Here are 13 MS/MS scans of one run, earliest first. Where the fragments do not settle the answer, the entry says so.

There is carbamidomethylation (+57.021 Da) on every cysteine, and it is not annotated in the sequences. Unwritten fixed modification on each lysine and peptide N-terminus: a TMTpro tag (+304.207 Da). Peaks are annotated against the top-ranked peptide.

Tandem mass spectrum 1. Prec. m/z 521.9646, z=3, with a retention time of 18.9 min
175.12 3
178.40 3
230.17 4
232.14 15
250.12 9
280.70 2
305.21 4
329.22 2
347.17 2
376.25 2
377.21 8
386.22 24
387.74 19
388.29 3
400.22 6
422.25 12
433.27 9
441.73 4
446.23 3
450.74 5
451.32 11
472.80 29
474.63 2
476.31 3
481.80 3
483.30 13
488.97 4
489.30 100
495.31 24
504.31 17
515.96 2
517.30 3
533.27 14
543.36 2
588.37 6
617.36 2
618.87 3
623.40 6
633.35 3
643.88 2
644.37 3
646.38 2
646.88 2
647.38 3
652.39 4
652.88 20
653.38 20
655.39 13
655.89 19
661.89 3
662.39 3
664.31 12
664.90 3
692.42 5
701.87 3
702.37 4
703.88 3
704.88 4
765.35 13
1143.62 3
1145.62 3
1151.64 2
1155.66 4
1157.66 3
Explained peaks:
* 451.32 = y1 +K
* 623.40 = y3 +TA
* 280.70 = b2(2+) +VR
* 387.74 = b4(2+) +VD
* 692.42 = y4-H3PO4
* 543.36 = b2-NH3
* 422.25 = b5-H3PO4(2+)
* 489.30 = precursor-H3PO4(3+)
* 515.96 = precursor-H2O(3+)
* 305.21 = tag ion
Peptide call: VRVDS[Phospho]TAK
Probability: 85%
Matched intensity: 30%
Backbone bonds with an ion: 4 of 7

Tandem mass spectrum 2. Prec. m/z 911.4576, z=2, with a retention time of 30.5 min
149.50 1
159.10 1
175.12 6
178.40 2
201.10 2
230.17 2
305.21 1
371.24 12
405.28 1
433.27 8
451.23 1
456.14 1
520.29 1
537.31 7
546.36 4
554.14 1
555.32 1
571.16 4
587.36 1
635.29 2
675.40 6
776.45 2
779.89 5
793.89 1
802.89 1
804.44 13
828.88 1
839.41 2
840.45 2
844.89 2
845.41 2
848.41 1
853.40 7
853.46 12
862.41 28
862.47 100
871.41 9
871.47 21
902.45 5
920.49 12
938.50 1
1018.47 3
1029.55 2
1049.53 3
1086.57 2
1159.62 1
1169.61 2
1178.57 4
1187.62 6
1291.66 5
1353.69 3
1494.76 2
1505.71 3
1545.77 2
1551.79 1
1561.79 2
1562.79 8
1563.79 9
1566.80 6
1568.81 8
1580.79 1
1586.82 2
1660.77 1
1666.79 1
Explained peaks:
* 175.12 = y1 +R
* 371.24 = y3 +PV
* 635.29 = y5 +PS[Phospho]
* 1018.47 = y10
* 433.27 = b1 +Q
* 546.36 = b2 +L
* 675.40 = b3 +E
* 804.44 = b4 +E
* 1029.55 = b7 +PGA
* 1086.57 = b8 +G
* 1187.62 = b9 +T
* 537.31 = y5-H3PO4
* 920.49 = y10-H3PO4
* 1049.53 = y11-H3PO4
* 1178.57 = y12-H3PO4
* 1291.66 = y13-H3PO4
* 1169.61 = b9-H2O
* 1353.69 = b11-H3PO4
* 405.28 = a1
* 776.45 = a4
* 1159.62 = a9
* 862.47 = precursor-H3PO4(2+)
* 902.45 = precursor-H2O(2+)
* 305.21 = tag ion
Peptide call: QLEEPGAGTPS[Phospho]PVR
Probability: 98%
Matched intensity: 56%
Backbone bonds with an ion: 9 of 13

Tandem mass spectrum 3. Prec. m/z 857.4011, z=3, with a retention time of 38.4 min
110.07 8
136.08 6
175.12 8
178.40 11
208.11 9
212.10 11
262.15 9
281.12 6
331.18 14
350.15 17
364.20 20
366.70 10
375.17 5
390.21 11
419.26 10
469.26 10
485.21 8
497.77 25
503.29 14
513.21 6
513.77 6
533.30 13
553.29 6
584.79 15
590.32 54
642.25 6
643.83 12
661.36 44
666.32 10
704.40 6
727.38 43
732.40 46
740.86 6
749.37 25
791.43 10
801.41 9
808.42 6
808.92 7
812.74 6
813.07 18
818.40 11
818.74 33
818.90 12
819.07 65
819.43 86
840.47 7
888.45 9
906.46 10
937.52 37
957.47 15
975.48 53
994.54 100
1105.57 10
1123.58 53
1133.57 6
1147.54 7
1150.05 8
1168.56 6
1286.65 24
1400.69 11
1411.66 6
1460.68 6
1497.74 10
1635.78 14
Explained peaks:
* 175.12 = y1 +R
* 262.15 = y2 +S
* 390.21 = y3 +Q
* 503.29 = y4 +L
* 590.32 = y5 +S
* 727.38 = y6 +H
* 364.20 = y6(2+)
* 840.47 = y7 +L
* 937.52 = y8 +P
* 469.26 = y8(2+)
* 994.54 = y9 +G
* 497.77 = y9(2+)
* 1123.58 = y10 +E
* 1286.65 = y11 +Y
* 643.83 = y11(2+)
* 1400.69 = y12 +N
* 1497.74 = y13 +P
* 749.37 = y13(2+)
* 419.26 = b1 +N
* 533.30 = b3 +GG
* 661.36 = b4 +Q
* 732.40 = b5 +A
* 819.43 = b6 +S
* 906.46 = b7 +S
* 1105.57 = y10-H2O
* 553.29 = y10-H2O(2+)
* 740.86 = y13-NH3(2+)
* 801.41 = b6-H2O
* 888.45 = b7-H2O
* 975.48 = b8-H3PO4
* 704.40 = a5
* 791.43 = a6
* 212.10 = internal PN
* 375.17 = internal PNY
* 110.07 = imm. H
* 136.08 = imm. Y
Peptide call: NGGQASSS[Phospho]PNYEGPLHSLQSR
Probability: 98%
Matched intensity: 71%
Backbone bonds with an ion: 19 of 20

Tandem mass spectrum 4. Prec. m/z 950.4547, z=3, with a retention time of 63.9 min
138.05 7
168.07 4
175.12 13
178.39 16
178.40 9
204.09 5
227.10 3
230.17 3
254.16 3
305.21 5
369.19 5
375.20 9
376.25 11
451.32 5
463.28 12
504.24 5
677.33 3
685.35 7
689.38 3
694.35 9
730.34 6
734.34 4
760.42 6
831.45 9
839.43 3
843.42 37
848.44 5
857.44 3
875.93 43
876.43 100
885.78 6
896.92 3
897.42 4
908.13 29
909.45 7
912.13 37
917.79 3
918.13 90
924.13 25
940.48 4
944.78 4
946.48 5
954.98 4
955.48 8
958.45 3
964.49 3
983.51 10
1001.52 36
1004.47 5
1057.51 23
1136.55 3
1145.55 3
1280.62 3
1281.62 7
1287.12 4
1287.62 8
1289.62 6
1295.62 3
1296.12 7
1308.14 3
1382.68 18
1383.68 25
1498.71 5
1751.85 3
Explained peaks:
* 175.12 = y1 +R
* 375.20 = y3 +AE
* 504.24 = y4 +E
* 730.34 = y6 +PE
* 843.42 = y7 +L
* 958.45 = y8 +D
* 1057.51 = y9 +V
* 1382.68 = y12 +PID
* 875.93 = y15(2+) +PRD
* 376.25 = b1 +A
* 463.28 = b2 +S
* 689.38 = b4 +PE
* 760.42 = b5 +A
* 831.45 = b6 +A
* 734.34 = b11(2+)
* 896.92 = b14(2+) +PID
* 1001.52 = b8-H3PO4
* 685.35 = b11-H3PO4(2+)
* 954.98 = b16-H3PO4(2+)
* 917.79 = precursor-H3PO4(3+)
* 944.78 = precursor-NH3(3+)
* 369.19 = internal PRD
* 694.35 = internal PRDPID
* 305.21 = tag ion
* 897.42 = b14(2+)+i
* 955.48 = b16-H3PO4(2+)+i
* 1383.68 = y12+i
Peptide call: ASPEAAST[Phospho]PRDPIDVDLPEEAER
Probability: 90%
Other contenders: ASPEAAS[Phospho]TPRDPIDVDLPEEAER (prob. 5%)
These differ only in where the modification sits.
Matched intensity: 41%
Backbone bonds with an ion: 14 of 22

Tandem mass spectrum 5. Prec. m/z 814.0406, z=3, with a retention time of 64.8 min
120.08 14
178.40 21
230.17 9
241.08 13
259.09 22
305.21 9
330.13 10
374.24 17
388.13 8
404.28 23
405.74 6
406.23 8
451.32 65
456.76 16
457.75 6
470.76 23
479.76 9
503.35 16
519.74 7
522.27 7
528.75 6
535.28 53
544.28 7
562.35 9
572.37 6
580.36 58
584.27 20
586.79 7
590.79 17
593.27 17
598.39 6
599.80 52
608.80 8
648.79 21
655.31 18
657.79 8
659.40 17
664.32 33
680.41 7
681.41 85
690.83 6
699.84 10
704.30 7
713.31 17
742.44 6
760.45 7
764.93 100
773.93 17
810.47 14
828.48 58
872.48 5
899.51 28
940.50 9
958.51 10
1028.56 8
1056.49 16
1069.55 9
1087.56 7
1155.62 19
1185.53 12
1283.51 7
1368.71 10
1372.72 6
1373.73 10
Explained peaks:
* 451.32 = y1 +K
* 580.36 = y2 +E
* 681.41 = y3 +T
* 828.48 = y4 +F
* 899.51 = y5 +A
* 1028.56 = y6 +E
* 404.28 = b1 +V
* 503.35 = b2 +V
* 1283.51 = b8
* 562.35 = y2-H2O
* 810.47 = y4-H2O
* 405.74 = y4-H2O(2+)
* 699.84 = y9-NH3(2+)
* 572.37 = b3-H3PO4
* 659.40 = b4-H3PO4
* 760.45 = b5-H3PO4
* 1056.49 = b7-H3PO4
* 1185.53 = b8-H3PO4
* 241.08 = internal EE-H2O
* 259.09 = internal EE
* 330.13 = internal EEA
* 388.13 = internal EEE
* 120.08 = imm. F
* 305.21 = tag ion
Peptide call: VVS[Phospho]STS[Phospho]EEEEAFTEK
Probability: 65%
Other contenders: VVSS[Phospho]TS[Phospho]EEEEAFTEK (prob. 25%); VVSST[Phospho]S[Phospho]EEEEAFTEK (prob. 5%)
These differ only in where the modification sits.

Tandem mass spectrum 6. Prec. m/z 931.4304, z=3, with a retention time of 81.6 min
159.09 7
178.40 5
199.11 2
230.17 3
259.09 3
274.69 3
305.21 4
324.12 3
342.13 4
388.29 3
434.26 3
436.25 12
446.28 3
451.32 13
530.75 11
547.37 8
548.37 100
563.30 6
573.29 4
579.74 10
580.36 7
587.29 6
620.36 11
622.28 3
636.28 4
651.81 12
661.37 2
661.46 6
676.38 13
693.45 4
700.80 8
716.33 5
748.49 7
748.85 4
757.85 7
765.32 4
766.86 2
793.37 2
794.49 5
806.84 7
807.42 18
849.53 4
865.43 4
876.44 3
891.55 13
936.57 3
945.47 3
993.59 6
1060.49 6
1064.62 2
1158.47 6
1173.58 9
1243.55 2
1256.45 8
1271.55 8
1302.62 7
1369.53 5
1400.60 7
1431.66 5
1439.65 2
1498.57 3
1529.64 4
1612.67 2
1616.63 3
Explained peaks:
* 451.32 = y1 +K
* 548.37 = y2 +P
* 274.69 = y2(2+)
* 661.46 = y3 +I
* 748.49 = y4 +S
* 849.53 = y5 +T
* 936.57 = y6 +S
* 993.59 = y7 +G
* 1064.62 = y8 +A
* 434.26 = b1 +E
* 563.30 = b2 +E
* 676.38 = b3 +L
* 807.42 = b4 +M
* 1256.45 = b7 +S[Phospho]S[Phospho]D
* 1369.53 = b8 +L
* 1498.57 = b9 +E
* 876.44 = b5-H3PO4
* 1158.47 = b7-H3PO4
* 1271.55 = b8-H3PO4
* 1400.60 = b9-H3PO4
* 1529.64 = b10-H3PO4
* 259.09 = internal EE
* 305.21 = tag ion
Peptide call: EELMS[Phospho]S[Phospho]DLEETAGSTSIPK
Probability: 99%
Matched intensity: 51%
Backbone bonds with an ion: 15 of 18

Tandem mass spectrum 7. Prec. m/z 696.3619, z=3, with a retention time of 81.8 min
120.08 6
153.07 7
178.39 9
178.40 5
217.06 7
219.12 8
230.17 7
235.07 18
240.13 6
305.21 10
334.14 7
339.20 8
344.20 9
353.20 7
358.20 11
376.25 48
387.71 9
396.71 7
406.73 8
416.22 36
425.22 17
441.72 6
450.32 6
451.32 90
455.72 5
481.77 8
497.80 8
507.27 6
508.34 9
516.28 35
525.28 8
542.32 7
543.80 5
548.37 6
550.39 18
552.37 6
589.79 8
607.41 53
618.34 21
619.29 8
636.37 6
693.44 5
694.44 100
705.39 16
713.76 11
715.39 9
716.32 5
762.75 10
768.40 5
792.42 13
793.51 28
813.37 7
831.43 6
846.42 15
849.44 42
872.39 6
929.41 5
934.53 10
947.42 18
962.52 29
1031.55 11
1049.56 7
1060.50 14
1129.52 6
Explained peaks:
* 451.32 = y1 +K
* 550.39 = y2 +V
* 607.41 = y3 +G
* 694.44 = y4 +S
* 793.51 = y5 +V
* 376.25 = b1 +A
* 947.42 = b6
* 1060.50 = b7 +L
* 715.39 = y11-H2O(2+)
* 542.32 = b3-H3PO4
* 705.39 = b4-H3PO4
* 792.42 = b5-H3PO4
* 872.39 = b5-H2O
* 849.44 = b6-H3PO4
* 929.41 = b6-H2O
* 962.52 = b7-H3PO4
* 1049.56 = b8-H3PO4
* 1129.52 = b8-H2O
* 217.06 = internal SM[Oxidation]-H2O
* 235.07 = internal SM[Oxidation]
* 334.14 = internal SM[Oxidation]V
* 305.21 = tag ion
Peptide call: APS[Phospho]YSGLSM[Oxidation]VSGVK
Probability: 99%
Matched intensity: 58%
Backbone bonds with an ion: 8 of 13

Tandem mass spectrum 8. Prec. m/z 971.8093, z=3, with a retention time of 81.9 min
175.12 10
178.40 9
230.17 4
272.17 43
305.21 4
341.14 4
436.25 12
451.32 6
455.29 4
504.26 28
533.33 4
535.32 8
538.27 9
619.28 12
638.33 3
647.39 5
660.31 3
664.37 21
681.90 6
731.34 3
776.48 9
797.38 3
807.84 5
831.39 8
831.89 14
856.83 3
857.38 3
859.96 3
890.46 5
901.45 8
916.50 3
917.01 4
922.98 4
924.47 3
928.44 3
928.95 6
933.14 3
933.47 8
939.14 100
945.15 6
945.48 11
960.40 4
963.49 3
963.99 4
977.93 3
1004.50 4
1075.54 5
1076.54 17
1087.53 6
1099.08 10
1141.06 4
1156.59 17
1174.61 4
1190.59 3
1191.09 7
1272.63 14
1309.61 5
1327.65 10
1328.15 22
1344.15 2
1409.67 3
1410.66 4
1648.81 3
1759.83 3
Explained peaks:
* 175.12 = y1 +R
* 272.17 = y2 +P
* 436.25 = b1 +M
* 535.32 = b2 +V
* 664.37 = b3 +E
* 890.46 = b5 +PE
* 1004.50 = b6 +N
* 1075.54 = b7 +A
* 1174.61 = b8 +V
* 1099.08 = b17(2+)
* 1156.59 = b18(2+) +D
* 504.26 = y4-H3PO4
* 619.28 = y5-H3PO4
* 960.40 = y8-H3PO4
* 963.49 = y17-H3PO4(2+)
* 1076.54 = y19-H3PO4(2+)
* 1141.06 = y20-H3PO4(2+)
* 1190.59 = y21-H3PO4(2+)
* 1272.63 = b20-H3PO4(2+)
* 939.14 = precursor-H3PO4(3+)
* 341.14 = internal PEN
* 305.21 = tag ion
* 963.99 = y17-H3PO4(2+)+i
* 1191.09 = y21-H3PO4(2+)+i
Peptide call: MVEPENAVTITPLRPEDDYS[Phospho]PR
Probability: 99%
Matched intensity: 61%
Backbone bonds with an ion: 11 of 21

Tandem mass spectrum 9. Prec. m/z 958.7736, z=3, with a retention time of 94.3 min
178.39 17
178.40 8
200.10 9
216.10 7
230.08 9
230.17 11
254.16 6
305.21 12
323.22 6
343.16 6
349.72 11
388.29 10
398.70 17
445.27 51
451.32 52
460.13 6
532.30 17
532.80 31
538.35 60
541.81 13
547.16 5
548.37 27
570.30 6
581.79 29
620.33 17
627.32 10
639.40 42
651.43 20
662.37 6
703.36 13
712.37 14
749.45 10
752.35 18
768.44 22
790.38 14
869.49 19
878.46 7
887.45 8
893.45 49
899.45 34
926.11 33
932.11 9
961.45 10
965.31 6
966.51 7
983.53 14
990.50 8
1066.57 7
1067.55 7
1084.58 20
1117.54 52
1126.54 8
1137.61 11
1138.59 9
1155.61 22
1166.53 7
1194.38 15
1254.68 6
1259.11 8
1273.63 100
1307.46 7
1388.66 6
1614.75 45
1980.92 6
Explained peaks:
* 570.30 = y6
* 627.32 = y7 +G
* 790.38 = y8 +Y
* 990.50 = y10 +SL
* 1273.63 = y12 +PW
* 1388.66 = y13 +D
* 1614.75 = y15 +PE
* 1166.53 = y20(2+)
* 398.70 = b4(2+)
* 893.45 = b5 +P
* 1980.92 = y18-H3PO4
* 1117.54 = y20-H3PO4(2+)
* 445.27 = b2-H3PO4
* 349.72 = b4-H3PO4(2+)
* 581.79 = b7-H3PO4(2+)
* 752.35 = b10-H3PO4(2+)
* 926.11 = precursor-H3PO4(3+)
* 254.16 = internal PR
* 305.21 = tag ion
Peptide call: AS[Phospho]PRPWT[Phospho]PEDPWSLYGPSPGGR
Probability: 90%
Matched intensity: 42%
Backbone bonds with an ion: 10 of 21

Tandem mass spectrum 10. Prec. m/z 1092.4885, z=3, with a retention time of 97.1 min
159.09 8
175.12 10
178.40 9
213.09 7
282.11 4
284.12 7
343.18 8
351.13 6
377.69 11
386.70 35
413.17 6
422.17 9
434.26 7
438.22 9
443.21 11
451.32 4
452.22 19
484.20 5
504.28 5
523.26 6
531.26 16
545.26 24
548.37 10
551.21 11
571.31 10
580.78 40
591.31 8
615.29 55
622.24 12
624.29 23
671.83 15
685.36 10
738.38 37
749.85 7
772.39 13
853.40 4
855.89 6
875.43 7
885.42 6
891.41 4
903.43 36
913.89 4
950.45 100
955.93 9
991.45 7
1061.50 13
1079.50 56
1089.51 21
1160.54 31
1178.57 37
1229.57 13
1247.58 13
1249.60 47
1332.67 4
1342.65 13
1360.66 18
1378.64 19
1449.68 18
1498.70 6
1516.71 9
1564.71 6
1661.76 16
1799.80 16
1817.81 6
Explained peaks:
* 175.12 = y1 +R
* 504.28 = y4 +SIE
* 591.31 = y5 +S
* 738.38 = y6 +F
* 853.40 = y7 +D
* 950.45 = y8 +P
* 1079.50 = y9 +E
* 1178.57 = y10 +V
* 1249.60 = y11 +A
* 1378.64 = y12 +E
* 1449.68 = y13 +A
* 1564.71 = y14 +D
* 1661.76 = y15 +P
* 434.26 = b1 +E
* 571.31 = b2 +H
* 685.36 = b3 +N
* 343.18 = b3(2+)
* 772.39 = b4 +S
* 386.70 = b4(2+)
* 903.43 = b5 +M
* 452.22 = b5(2+)
* 1089.51 = b6 +W
* 545.26 = b6(2+)
* 1160.54 = b7 +A
* 580.78 = b7(2+)
* 1247.58 = b8 +S
* 624.29 = b8(2+)
* 1360.66 = b9 +L
* 913.89 = b13(2+)
* 1817.81 = y17-H3PO4
* 377.69 = b4-H2O(2+)
* 885.42 = b5-H2O
* 443.21 = b5-H2O(2+)
* 1229.57 = b8-H2O
* 615.29 = b8-H2O(2+)
* 1342.65 = b9-H2O
* 671.83 = b9-H2O(2+)
* 1516.71 = b11-H3PO4
* 875.43 = a5
* 1332.67 = a9
* 213.09 = internal PD
* 284.12 = internal PDA
* 413.17 = internal PDAE
* 484.20 = internal PDAEA
* 159.09 = imm. W
Peptide call: EHNSMWASLSS[Phospho]PDAEAVEPDFSSIER
Probability: 85%
Other contenders: EHNSMWASLS[Phospho]SPDAEAVEPDFSSIER (prob. 10%)
These differ only in where the modification sits.
Matched intensity: 84%
Backbone bonds with an ion: 22 of 25

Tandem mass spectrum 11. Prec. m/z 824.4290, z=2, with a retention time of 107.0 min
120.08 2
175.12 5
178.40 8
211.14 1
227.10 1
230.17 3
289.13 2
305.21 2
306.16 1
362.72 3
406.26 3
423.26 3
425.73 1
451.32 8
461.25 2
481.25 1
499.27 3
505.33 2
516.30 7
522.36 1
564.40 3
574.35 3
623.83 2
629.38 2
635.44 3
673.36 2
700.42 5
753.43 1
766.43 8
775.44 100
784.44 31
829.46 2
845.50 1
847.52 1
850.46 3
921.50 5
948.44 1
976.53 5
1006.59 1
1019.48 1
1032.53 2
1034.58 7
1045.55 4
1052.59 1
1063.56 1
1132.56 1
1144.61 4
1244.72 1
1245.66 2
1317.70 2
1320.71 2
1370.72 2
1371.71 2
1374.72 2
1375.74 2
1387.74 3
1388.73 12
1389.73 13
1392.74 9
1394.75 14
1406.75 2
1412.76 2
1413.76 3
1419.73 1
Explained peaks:
* 175.12 = y1 +R
* 306.16 = y2 +M
* 516.30 = y4 +PI
* 629.38 = y5 +L
* 700.42 = y6 +A
* 829.46 = y7 +E
* 976.53 = y8 +F
* 406.26 = b1 +T
* 505.33 = b2 +V
* 948.44 = b5 +S[Phospho]FE
* 1019.48 = b6 +A
* 1132.56 = b7 +L
* 289.13 = y2-NH3
* 499.27 = y4-NH3
* 1045.55 = y9-H3PO4
* 1144.61 = y10-H3PO4
* 574.35 = b3-H3PO4
* 850.46 = b5-H3PO4
* 921.50 = b6-H3PO4
* 1034.58 = b7-H3PO4
* 1244.72 = b9-H3PO4
* 775.44 = precursor-H3PO4(2+)
* 211.14 = internal LP
* 120.08 = imm. F
* 305.21 = tag ion
Peptide call: TVS[Phospho]FEALPIMR
Probability: 99%
Matched intensity: 52%
Backbone bonds with an ion: 9 of 10

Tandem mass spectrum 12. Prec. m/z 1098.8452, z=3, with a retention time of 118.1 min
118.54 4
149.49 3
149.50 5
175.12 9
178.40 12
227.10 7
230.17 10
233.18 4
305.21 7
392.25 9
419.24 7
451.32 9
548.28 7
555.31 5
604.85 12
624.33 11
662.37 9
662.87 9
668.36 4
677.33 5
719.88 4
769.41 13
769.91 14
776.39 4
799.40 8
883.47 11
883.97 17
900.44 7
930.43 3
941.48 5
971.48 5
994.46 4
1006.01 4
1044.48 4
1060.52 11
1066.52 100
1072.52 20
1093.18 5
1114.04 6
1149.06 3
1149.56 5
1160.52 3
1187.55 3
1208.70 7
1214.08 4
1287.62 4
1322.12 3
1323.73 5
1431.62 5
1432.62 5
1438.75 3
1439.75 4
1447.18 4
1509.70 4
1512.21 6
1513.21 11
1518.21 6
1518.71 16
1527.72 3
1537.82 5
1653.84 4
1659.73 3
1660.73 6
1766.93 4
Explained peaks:
* 175.12 = y1 +R
* 419.24 = y3 +LM
* 548.28 = y4 +E
* 677.33 = y5 +E
* 776.39 = y6 +V
* 1208.70 = y7 +K
* 604.85 = y7(2+)
* 1323.73 = y8 +D
* 662.37 = y8(2+)
* 1438.75 = y9 +D
* 719.88 = y9(2+)
* 1537.82 = y10 +V
* 769.41 = y10(2+)
* 883.47 = y12(2+) +LD
* 1149.06 = y17(2+)
* 392.25 = b1 +S
* 555.31 = b2 +Y
* 624.33 = b3-H3PO4
* 900.44 = b5-H3PO4
* 971.48 = b6-H3PO4
* 1187.55 = b8-H3PO4
* 1431.62 = b10-H3PO4
* 1659.73 = b12-H3PO4
* 1093.18 = precursor-NH3(3+)
* 305.21 = tag ion
* 662.87 = y8(2+)+i
* 769.91 = y10(2+)+i
* 883.97 = y12(2+)+i
* 1149.56 = y17(2+)+i
* 1432.62 = b10-H3PO4+i
* 1439.75 = y9+i
* 1660.73 = b12-H3PO4+i
Peptide call: SYS[Phospho]FEASEEDLDVDDKVEELMR
Probability: 99%
Matched intensity: 43%
Backbone bonds with an ion: 13 of 21

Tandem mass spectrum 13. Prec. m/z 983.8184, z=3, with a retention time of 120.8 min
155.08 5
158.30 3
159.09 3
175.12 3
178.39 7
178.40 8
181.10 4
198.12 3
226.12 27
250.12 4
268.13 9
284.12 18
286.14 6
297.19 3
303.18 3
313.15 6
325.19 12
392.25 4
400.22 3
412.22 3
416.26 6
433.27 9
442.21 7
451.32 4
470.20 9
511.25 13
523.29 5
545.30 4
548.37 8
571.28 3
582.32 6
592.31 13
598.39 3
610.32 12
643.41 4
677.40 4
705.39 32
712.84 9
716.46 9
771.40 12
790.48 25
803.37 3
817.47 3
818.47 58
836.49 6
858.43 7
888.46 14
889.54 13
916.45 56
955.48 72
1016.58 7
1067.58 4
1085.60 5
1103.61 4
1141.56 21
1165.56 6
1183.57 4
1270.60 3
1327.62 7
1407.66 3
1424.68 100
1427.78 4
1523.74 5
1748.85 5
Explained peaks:
* 175.12 = y1 +R
* 303.18 = y3 +GA
* 416.26 = y4 +L
* 545.30 = y5 +E
* 771.40 = y7 +PE
* 858.43 = y8 +S
* 955.48 = y9 +P
* 1141.56 = y10 +W
* 571.28 = y10(2+)
* 1270.60 = y11 +E
* 1327.62 = y12 +G
* 1424.68 = y13 +P
* 712.84 = y13(2+)
* 1523.74 = y14 +V
* 1748.85 = y16 +PQ
* 392.25 = b1 +S
* 523.29 = b2 +M
* 803.37 = b4 +S[Phospho]L
* 916.45 = b5 +I
* 1407.66 = y13-NH3
* 592.31 = b3-H3PO4
* 705.39 = b4-H3PO4
* 818.47 = b5-H3PO4
* 1016.58 = b7-H3PO4
* 1103.61 = b8-H3PO4
* 1183.57 = b8-H2O
* 1427.78 = b11-H3PO4
* 888.46 = a5
* 155.08 = internal PG
* 198.12 = internal PQ-CO
* 226.12 = internal PQ
* 268.13 = internal PTS-H2O
* 284.12 = internal PGE
* 286.14 = internal PTS
* 313.15 = internal SPQ
* 325.19 = internal PQV
* 412.22 = internal SPQV
* 470.20 = internal PGEW
* 511.25 = internal PTSPQ
* 610.32 = internal PTSPQV
* 159.09 = imm. W
Peptide call: SMS[Phospho]LIPTSPQVPGEWPSPEELGAR
Probability: 99%
Matched intensity: 80%
Backbone bonds with an ion: 17 of 23

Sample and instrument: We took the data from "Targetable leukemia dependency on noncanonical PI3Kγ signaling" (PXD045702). The material is from Homo sapiens. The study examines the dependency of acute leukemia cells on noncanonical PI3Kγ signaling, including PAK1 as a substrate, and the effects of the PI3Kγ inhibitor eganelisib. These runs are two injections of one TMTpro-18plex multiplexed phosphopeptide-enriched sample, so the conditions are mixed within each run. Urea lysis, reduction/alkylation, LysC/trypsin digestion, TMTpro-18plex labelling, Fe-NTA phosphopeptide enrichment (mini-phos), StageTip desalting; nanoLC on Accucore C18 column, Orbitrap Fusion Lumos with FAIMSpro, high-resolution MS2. Sample conditions: extract: phosphopeptide enrichment (Fe-NTA). The peptides come from proteins digested with trypsin. Spectra from Orbitrap Fusion Lumos, fragmentation method HCD.